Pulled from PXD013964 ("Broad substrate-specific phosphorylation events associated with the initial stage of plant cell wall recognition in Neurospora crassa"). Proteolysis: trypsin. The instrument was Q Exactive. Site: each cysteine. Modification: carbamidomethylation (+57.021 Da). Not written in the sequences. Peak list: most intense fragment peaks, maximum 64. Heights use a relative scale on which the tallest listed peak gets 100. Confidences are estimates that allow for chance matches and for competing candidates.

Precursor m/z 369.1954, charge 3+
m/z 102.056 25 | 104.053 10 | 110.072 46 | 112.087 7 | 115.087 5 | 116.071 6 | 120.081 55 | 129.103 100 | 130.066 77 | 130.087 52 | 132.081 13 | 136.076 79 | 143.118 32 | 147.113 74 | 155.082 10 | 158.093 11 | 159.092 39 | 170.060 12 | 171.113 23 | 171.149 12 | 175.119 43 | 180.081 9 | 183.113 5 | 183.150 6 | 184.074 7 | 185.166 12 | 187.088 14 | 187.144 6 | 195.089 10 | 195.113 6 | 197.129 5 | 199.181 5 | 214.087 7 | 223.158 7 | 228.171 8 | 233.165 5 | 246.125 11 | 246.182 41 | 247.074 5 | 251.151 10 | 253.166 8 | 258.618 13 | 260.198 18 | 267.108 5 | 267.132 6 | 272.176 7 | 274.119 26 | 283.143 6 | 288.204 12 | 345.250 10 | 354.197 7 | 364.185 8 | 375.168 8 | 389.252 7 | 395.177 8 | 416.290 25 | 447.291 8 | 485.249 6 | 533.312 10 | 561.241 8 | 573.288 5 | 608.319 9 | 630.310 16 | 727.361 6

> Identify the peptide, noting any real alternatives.
KMDWEAVVK
Conf.: near certain
Other contenders: n/a

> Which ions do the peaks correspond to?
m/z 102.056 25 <immonium E> | 104.053 10 <immonium M> | 110.072 46 <none> | 112.087 7 <none> | 115.087 5 <none> | 116.071 6 <none> | 120.081 55 <none> | 129.103 100 <y1-18> | 130.066 77 <none> | 130.087 52 <y1-17> | 132.081 13 <none> | 136.076 79 <none> | 143.118 32 <none> | 147.113 74 <y1> | 155.082 10 <none> | 158.093 11 <none> | 159.092 39 <immonium W> | 170.060 12 <none> | 171.113 23 <none> | 171.149 12 <none> | 175.119 43 <none> | 180.081 9 <none> | 183.113 5 <none> | 183.150 6 <none> | 184.074 7 <none> | 185.166 12 <none> | 187.088 14 <none> | 187.144 6 <none> | 195.089 10 <none> | 195.113 6 <none> | 197.129 5 <none> | 199.181 5 <none> | 214.087 7 <none> | 223.158 7 <none> | 228.171 8 <y2-18> | 233.165 5 <none> | 246.125 11 <none> | 246.182 41 <y2> | 247.074 5 <none> | 251.151 10 <none> | 253.166 8 <none> | 258.618 13 <none> | 260.198 18 <none> | 267.108 5 <none> | 267.132 6 <none> | 272.176 7 <none> | 274.119 26 <none> | 283.143 6 <none> | 288.204 12 <none> | 345.250 10 <y3> | 354.197 7 <none> | 364.185 8 <none> | 375.168 8 <b3> | 389.252 7 <none> | 395.177 8 <none> | 416.290 25 <y4> | 447.291 8 <none> | 485.249 6 <none> | 533.312 10 <none> | 561.241 8 <b4> | 573.288 5 <none> | 608.319 9 <none> | 630.310 16 <none> | 727.361 6 <none>

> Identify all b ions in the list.
b3 and b4.

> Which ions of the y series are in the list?
y1, y2, y3 and y4.

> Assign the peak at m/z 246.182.
m/z 246.182: y2, the last 2 residues (VK), charge 1+.